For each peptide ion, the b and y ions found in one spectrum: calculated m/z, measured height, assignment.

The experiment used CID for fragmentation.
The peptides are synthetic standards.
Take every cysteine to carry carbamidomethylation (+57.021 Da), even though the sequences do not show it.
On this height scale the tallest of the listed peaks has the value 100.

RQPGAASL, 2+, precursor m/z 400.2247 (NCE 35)
<pre>
- mass_to_charge = 668.347, int = 41, annotation = b7+
- mass_to_charge = 643.341, int = 1, annotation = y7+
- mass_to_charge = 581.315, int = 40, annotation = b6+
- mass_to_charge = 515.282, int = 39, annotation = y6+
- mass_to_charge = 510.278, int = 18, annotation = b5+
- mass_to_charge = 439.241, int = 2, annotation = b4+
- mass_to_charge = 418.230, int = 5, annotation = y5+
- mass_to_charge = 382.220, int = 100, annotation = b3+
- mass_to_charge = 361.208, int = 13, annotation = y4+
- mass_to_charge = 334.677, int = 46, annotation = b7++
- mass_to_charge = 291.161, int = 2, annotation = b6++
- mass_to_charge = 290.171, int = 13, annotation = y3+
- mass_to_charge = 285.167, int = 40, annotation = b2+
- mass_to_charge = 255.643, int = 1, annotation = b5++
- mass_to_charge = 220.124, int = 2, annotation = b4++
- mass_to_charge = 219.134, int = 27, annotation = y2+
- mass_to_charge = 132.102, int = 10, annotation = y1+
</pre>

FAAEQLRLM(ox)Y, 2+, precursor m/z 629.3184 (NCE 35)
<pre>
- mass_to_charge = 1110.561, int = 2, annotation = y9+
- mass_to_charge = 1076.556, int = 5, annotation = b9+
- mass_to_charge = 1039.524, int = 22, annotation = y8+
- mass_to_charge = 968.487, int = 15, annotation = y7+
- mass_to_charge = 929.520, int = 23, annotation = b8+
- mass_to_charge = 839.444, int = 28, annotation = y6+
- mass_to_charge = 816.436, int = 32, annotation = b7+
- mass_to_charge = 711.386, int = 27, annotation = y5+
- mass_to_charge = 660.335, int = 15, annotation = b6+
- mass_to_charge = 598.302, int = 48, annotation = y4+
- mass_to_charge = 555.784, int = 3, annotation = y9++
- mass_to_charge = 547.251, int = 12, annotation = b5+
- mass_to_charge = 538.781, int = 100, annotation = b9++
- mass_to_charge = 520.266, int = 10, annotation = y8++
- mass_to_charge = 484.747, int = 1, annotation = y7++
- mass_to_charge = 465.264, int = 6, annotation = b8++
- mass_to_charge = 442.201, int = 18, annotation = y3+
- mass_to_charge = 420.226, int = 4, annotation = y6++
- mass_to_charge = 419.193, int = 7, annotation = b4+
- mass_to_charge = 356.197, int = 1, annotation = y5++
- mass_to_charge = 329.117, int = 11, annotation = y2+
- mass_to_charge = 290.150, int = 5, annotation = b3+
- mass_to_charge = 219.113, int = 9, annotation = b2+
- mass_to_charge = 182.081, int = 1, annotation = y1+
</pre>

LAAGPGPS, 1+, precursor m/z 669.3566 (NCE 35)
<pre>
- mass_to_charge = 564.314, int = 6, annotation = b7+
- mass_to_charge = 556.273, int = 7, annotation = y7+
- mass_to_charge = 485.235, int = 100, annotation = y6+
- mass_to_charge = 467.261, int = 42, annotation = b6+
- mass_to_charge = 414.198, int = 75, annotation = y5+
- mass_to_charge = 410.240, int = 3, annotation = b5+
- mass_to_charge = 357.177, int = 99, annotation = y4+
- mass_to_charge = 260.124, int = 5, annotation = y3+
- mass_to_charge = 203.103, int = 14, annotation = y2+
</pre>

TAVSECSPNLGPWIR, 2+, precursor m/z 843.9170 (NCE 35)
<pre>
- mass_to_charge = 1514.742, int = 1, annotation = y13+
- mass_to_charge = 1512.715, int = 14, annotation = b14+
- mass_to_charge = 1415.674, int = 18, annotation = y12+
- mass_to_charge = 1399.631, int = 7, annotation = b13+
- mass_to_charge = 1328.642, int = 11, annotation = y11+
- mass_to_charge = 1213.552, int = 1, annotation = b12+
- mass_to_charge = 1199.599, int = 43, annotation = y10+
- mass_to_charge = 1116.499, int = 22, annotation = b11+
- mass_to_charge = 1059.478, int = 50, annotation = b10+
- mass_to_charge = 1039.568, int = 50, annotation = y9+
- mass_to_charge = 952.536, int = 85, annotation = y8+
- mass_to_charge = 946.393, int = 10, annotation = b9+
- mass_to_charge = 855.484, int = 5, annotation = y7+
- mass_to_charge = 832.351, int = 2, annotation = b8+
- mass_to_charge = 793.393, int = 1, annotation = y14++
- mass_to_charge = 757.875, int = 44, annotation = y13++
- mass_to_charge = 741.441, int = 21, annotation = y6+
- mass_to_charge = 735.298, int = 19, annotation = b7+
- mass_to_charge = 708.340, int = 42, annotation = y12++
- mass_to_charge = 664.824, int = 2, annotation = y11++
- mass_to_charge = 648.266, int = 9, annotation = b6+
- mass_to_charge = 628.357, int = 100, annotation = y5+
- mass_to_charge = 600.303, int = 6, annotation = y10++
- mass_to_charge = 571.335, int = 48, annotation = y4+
- mass_to_charge = 488.235, int = 7, annotation = b5+
- mass_to_charge = 476.772, int = 2, annotation = y8++
- mass_to_charge = 474.282, int = 1, annotation = y3+
- mass_to_charge = 359.193, int = 2, annotation = b4+
- mass_to_charge = 288.203, int = 4, annotation = y2+
- mass_to_charge = 272.160, int = 2, annotation = b3+
</pre>

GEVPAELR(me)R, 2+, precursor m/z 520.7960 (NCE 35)
<pre>
- mass_to_charge = 866.473, int = 9, annotation = b8+
- mass_to_charge = 755.452, int = 7, annotation = y6+
- mass_to_charge = 658.399, int = 1, annotation = y5+
- mass_to_charge = 587.362, int = 1, annotation = y4+
- mass_to_charge = 583.272, int = 3, annotation = b6+
- mass_to_charge = 458.320, int = 8, annotation = y3+
- mass_to_charge = 427.764, int = 100, annotation = y7++
- mass_to_charge = 378.230, int = 36, annotation = y6++
- mass_to_charge = 286.140, int = 1, annotation = b3+
- mass_to_charge = 187.071, int = 4, annotation = b2+
- mass_to_charge = 175.119, int = 6, annotation = y1+
</pre>

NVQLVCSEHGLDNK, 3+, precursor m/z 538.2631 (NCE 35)
<pre>
- mass_to_charge = 749.870, int = 2, annotation = y13++
- mass_to_charge = 714.360, int = 7, annotation = b6+
- mass_to_charge = 700.335, int = 100, annotation = y12++
- mass_to_charge = 676.817, int = 6, annotation = b12++
- mass_to_charge = 636.306, int = 20, annotation = y11++
- mass_to_charge = 579.764, int = 20, annotation = y10++
- mass_to_charge = 554.330, int = 2, annotation = b5+
- mass_to_charge = 530.230, int = 8, annotation = y9++
- mass_to_charge = 455.261, int = 5, annotation = b4+
- mass_to_charge = 450.215, int = 3, annotation = y8++
- mass_to_charge = 342.177, int = 6, annotation = b3+
- mass_to_charge = 261.156, int = 5, annotation = y2+
- mass_to_charge = 214.119, int = 11, annotation = b2+
</pre>

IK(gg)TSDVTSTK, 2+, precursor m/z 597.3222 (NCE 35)
<pre>
- mass_to_charge = 1080.553, int = 2, annotation = y9+
- mass_to_charge = 1047.532, int = 2, annotation = b9+
- mass_to_charge = 946.484, int = 1, annotation = b8+
- mass_to_charge = 859.452, int = 3, annotation = b7+
- mass_to_charge = 838.415, int = 100, annotation = y8+
- mass_to_charge = 758.404, int = 3, annotation = b6+
- mass_to_charge = 737.368, int = 19, annotation = y7+
- mass_to_charge = 659.336, int = 6, annotation = b5+
- mass_to_charge = 650.336, int = 3, annotation = y6+
- mass_to_charge = 540.780, int = 36, annotation = y9++
- mass_to_charge = 535.309, int = 13, annotation = y5+
- mass_to_charge = 457.277, int = 8, annotation = b3+
- mass_to_charge = 436.240, int = 7, annotation = y4+
- mass_to_charge = 356.229, int = 17, annotation = b2+
- mass_to_charge = 335.193, int = 4, annotation = y3+
- mass_to_charge = 248.160, int = 2, annotation = y2+
</pre>

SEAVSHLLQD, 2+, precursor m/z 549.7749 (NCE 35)
<pre>
- mass_to_charge = 1011.511, int = 1, annotation = y9+
- mass_to_charge = 965.505, int = 4, annotation = b9+
- mass_to_charge = 882.468, int = 15, annotation = y8+
- mass_to_charge = 837.446, int = 62, annotation = b8+
- mass_to_charge = 811.431, int = 5, annotation = y7+
- mass_to_charge = 724.362, int = 9, annotation = b7+
- mass_to_charge = 712.362, int = 15, annotation = y6+
- mass_to_charge = 625.330, int = 2, annotation = y5+
- mass_to_charge = 611.278, int = 4, annotation = b6+
- mass_to_charge = 506.259, int = 1, annotation = y9++
- mass_to_charge = 488.271, int = 4, annotation = y4+
- mass_to_charge = 483.256, int = 100, annotation = b9++
- mass_to_charge = 474.219, int = 69, annotation = b5+
- mass_to_charge = 441.738, int = 3, annotation = y8++
- mass_to_charge = 419.227, int = 9, annotation = b8++
- mass_to_charge = 387.187, int = 6, annotation = b4+
- mass_to_charge = 375.187, int = 6, annotation = y3+
- mass_to_charge = 288.119, int = 9, annotation = b3+
- mass_to_charge = 262.103, int = 23, annotation = y2+
- mass_to_charge = 217.082, int = 11, annotation = b2+
</pre>

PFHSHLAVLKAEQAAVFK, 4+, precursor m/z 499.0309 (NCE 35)
<pre>
- mass_to_charge = 1002.552, int = 2, annotation = b9+
- mass_to_charge = 991.557, int = 1, annotation = y9+
- mass_to_charge = 889.468, int = 2, annotation = b8+
- mass_to_charge = 863.462, int = 7, annotation = y8+
- mass_to_charge = 850.468, int = 8, annotation = b16++
- mass_to_charge = 806.464, int = 7, annotation = y15++
- mass_to_charge = 800.933, int = 8, annotation = b15++
- mass_to_charge = 792.425, int = 6, annotation = y7+
- mass_to_charge = 790.399, int = 1, annotation = b7+
- mass_to_charge = 765.415, int = 2, annotation = b14++
- mass_to_charge = 762.948, int = 3, annotation = y14++
- mass_to_charge = 729.896, int = 2, annotation = b13++
- mass_to_charge = 719.362, int = 2, annotation = b6+
- mass_to_charge = 694.419, int = 20, annotation = y13++
- mass_to_charge = 665.867, int = 3, annotation = b12++
- mass_to_charge = 663.382, int = 8, annotation = y6+
- mass_to_charge = 637.877, int = 75, annotation = y12++
- mass_to_charge = 632.688, int = 35, annotation = y17+++
- mass_to_charge = 616.337, int = 3, annotation = b17+++
- mass_to_charge = 606.278, int = 16, annotation = b5+
- mass_to_charge = 602.358, int = 37, annotation = y11++
- mass_to_charge = 601.346, int = 4, annotation = b11++
- mass_to_charge = 583.665, int = 100, annotation = y16+++
- mass_to_charge = 567.314, int = 6, annotation = b16+++
- mass_to_charge = 565.827, int = 5, annotation = b10++
- mass_to_charge = 552.824, int = 13, annotation = y10++
- mass_to_charge = 537.979, int = 16, annotation = y15+++
- mass_to_charge = 535.324, int = 8, annotation = y5+
- mass_to_charge = 534.291, int = 5, annotation = b15+++
- mass_to_charge = 510.612, int = 4, annotation = b14+++
- mass_to_charge = 508.968, int = 4, annotation = y14+++
- mass_to_charge = 486.933, int = 9, annotation = b13+++
- mass_to_charge = 469.219, int = 2, annotation = b4+
- mass_to_charge = 464.287, int = 7, annotation = y4+
- mass_to_charge = 463.282, int = 8, annotation = y13+++
- mass_to_charge = 445.238, int = 5, annotation = b8++
- mass_to_charge = 444.247, int = 4, annotation = b12+++
- mass_to_charge = 432.235, int = 5, annotation = y8++
- mass_to_charge = 425.587, int = 2, annotation = y12+++
- mass_to_charge = 401.908, int = 3, annotation = y11+++
- mass_to_charge = 401.233, int = 2, annotation = b11+++
- mass_to_charge = 396.716, int = 8, annotation = y7++
- mass_to_charge = 395.703, int = 15, annotation = b7++
- mass_to_charge = 393.250, int = 4, annotation = y3+
- mass_to_charge = 382.187, int = 7, annotation = b3+
- mass_to_charge = 368.885, int = 3, annotation = y10+++
- mass_to_charge = 360.185, int = 23, annotation = b6++
- mass_to_charge = 303.643, int = 12, annotation = b5++
- mass_to_charge = 294.181, int = 5, annotation = y2+
- mass_to_charge = 268.166, int = 1, annotation = y5++
- mass_to_charge = 245.128, int = 5, annotation = b2+
- mass_to_charge = 235.113, int = 1, annotation = b4++
- mass_to_charge = 197.128, int = 1, annotation = y3++
- mass_to_charge = 147.113, int = 1, annotation = y1+
</pre>

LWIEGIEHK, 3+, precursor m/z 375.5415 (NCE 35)
<pre>
- mass_to_charge = 712.403, int = 8, annotation = b6+
- mass_to_charge = 599.319, int = 3, annotation = b5+
- mass_to_charge = 583.320, int = 13, annotation = y5+
- mass_to_charge = 542.297, int = 2, annotation = b4+
- mass_to_charge = 506.267, int = 54, annotation = y8++
- mass_to_charge = 489.756, int = 3, annotation = b8++
- mass_to_charge = 413.255, int = 100, annotation = b3+
- mass_to_charge = 356.685, int = 26, annotation = y6++
- mass_to_charge = 300.171, int = 32, annotation = b2+
- mass_to_charge = 292.164, int = 8, annotation = y5++
- mass_to_charge = 284.172, int = 3, annotation = y2+
- mass_to_charge = 263.653, int = 1, annotation = y4++
- mass_to_charge = 147.113, int = 2, annotation = y1+
- mass_to_charge = 142.589, int = 1, annotation = y2++
</pre>

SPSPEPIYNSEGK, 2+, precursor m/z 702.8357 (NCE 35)
<pre>
- mass_to_charge = 1220.579, int = 19, annotation = y11+
- mass_to_charge = 1201.537, int = 6, annotation = b11+
- mass_to_charge = 1133.547, int = 60, annotation = y10+
- mass_to_charge = 1036.495, int = 8, annotation = y9+
- mass_to_charge = 985.463, int = 2, annotation = b9+
- mass_to_charge = 907.452, int = 100, annotation = y8+
- mass_to_charge = 871.420, int = 3, annotation = b8+
- mass_to_charge = 810.399, int = 3, annotation = y7+
- mass_to_charge = 697.315, int = 5, annotation = y6+
- mass_to_charge = 659.320, int = 12, annotation = y12++
- mass_to_charge = 610.793, int = 67, annotation = y11++
- mass_to_charge = 567.277, int = 39, annotation = y10++
- mass_to_charge = 534.252, int = 9, annotation = y5+
- mass_to_charge = 518.751, int = 2, annotation = y9++
- mass_to_charge = 498.219, int = 12, annotation = b5+
- mass_to_charge = 454.230, int = 14, annotation = y8++
- mass_to_charge = 420.209, int = 5, annotation = y4+
- mass_to_charge = 272.124, int = 7, annotation = b3+
- mass_to_charge = 204.134, int = 1, annotation = y2+
</pre>

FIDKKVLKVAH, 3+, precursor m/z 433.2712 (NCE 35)
<pre>
- mass_to_charge = 844.529, int = 2, annotation = b7+
- mass_to_charge = 794.525, int = 9, annotation = y7+
- mass_to_charge = 731.445, int = 2, annotation = b6+
- mass_to_charge = 666.430, int = 10, annotation = y6+
- mass_to_charge = 632.377, int = 4, annotation = b5+
- mass_to_charge = 575.869, int = 22, annotation = y10++
- mass_to_charge = 571.868, int = 35, annotation = b10++
- mass_to_charge = 567.361, int = 21, annotation = y5+
- mass_to_charge = 536.350, int = 7, annotation = b9++
- mass_to_charge = 519.327, int = 100, annotation = y9++
- mass_to_charge = 504.282, int = 2, annotation = b4+
- mass_to_charge = 486.816, int = 5, annotation = b8++
- mass_to_charge = 461.813, int = 36, annotation = y8++
- mass_to_charge = 454.277, int = 16, annotation = y4+
- mass_to_charge = 422.768, int = 5, annotation = b7++
- mass_to_charge = 397.766, int = 12, annotation = y7++
- mass_to_charge = 376.187, int = 13, annotation = b3+
- mass_to_charge = 366.226, int = 6, annotation = b6++
- mass_to_charge = 333.719, int = 8, annotation = y6++
- mass_to_charge = 326.182, int = 9, annotation = y3+
- mass_to_charge = 316.692, int = 2, annotation = b5++
- mass_to_charge = 284.184, int = 8, annotation = y5++
- mass_to_charge = 261.160, int = 12, annotation = b2+
- mass_to_charge = 227.642, int = 2, annotation = y4++
- mass_to_charge = 227.114, int = 7, annotation = y2+
- mass_to_charge = 156.077, int = 17, annotation = y1+
</pre>

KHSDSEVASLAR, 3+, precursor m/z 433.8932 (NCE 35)
<pre>
- mass_to_charge = 854.400, int = 3, annotation = b8+
- mass_to_charge = 783.363, int = 14, annotation = b7+
- mass_to_charge = 684.295, int = 21, annotation = b6+
- mass_to_charge = 616.378, int = 11, annotation = y6+
- mass_to_charge = 586.289, int = 5, annotation = y11++
- mass_to_charge = 563.280, int = 3, annotation = b11++
- mass_to_charge = 555.252, int = 2, annotation = b5+
- mass_to_charge = 527.762, int = 10, annotation = b10++
- mass_to_charge = 517.309, int = 92, annotation = y5+
- mass_to_charge = 471.220, int = 15, annotation = b9++
- mass_to_charge = 468.220, int = 3, annotation = b4+
- mass_to_charge = 446.272, int = 84, annotation = y4+
- mass_to_charge = 427.704, int = 100, annotation = b8++
- mass_to_charge = 416.730, int = 2, annotation = y8++
- mass_to_charge = 392.185, int = 100, annotation = b7++
- mass_to_charge = 359.240, int = 23, annotation = y3+
- mass_to_charge = 353.193, int = 1, annotation = b3+
- mass_to_charge = 342.651, int = 15, annotation = b6++
- mass_to_charge = 308.692, int = 6, annotation = y6++
- mass_to_charge = 266.161, int = 2, annotation = b2+
- mass_to_charge = 259.158, int = 10, annotation = y5++
- mass_to_charge = 246.156, int = 19, annotation = y2+
- mass_to_charge = 223.640, int = 4, annotation = y4++
- mass_to_charge = 175.119, int = 2, annotation = y1+
</pre>